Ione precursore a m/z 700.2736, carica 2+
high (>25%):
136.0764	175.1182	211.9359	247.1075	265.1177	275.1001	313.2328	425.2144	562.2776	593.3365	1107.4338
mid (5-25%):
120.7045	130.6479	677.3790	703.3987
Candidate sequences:
  EYGDDEEHSYR	90%
Modified residues: none | Chemical formula: C58H78N16O25 | Calculated mass: 1398.5324 Da | Matched intensity: 51% | Bonds covered: 4 of 10 | Species: Bacillus subtilis
Annotated peaks: 265.12 (a2), 1107.43 (y9), 136.08 (imm(Y)), 175.12 (y1), 425.21 (y3), 562.28 (y4), 275.10 (b2-H2O)

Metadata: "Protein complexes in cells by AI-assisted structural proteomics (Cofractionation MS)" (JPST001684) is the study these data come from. The specimen is from Bacillus subtilis subsp. subtilis str. 168. Proteins were digested with trypsin. The spectra were recorded on Q Exactive.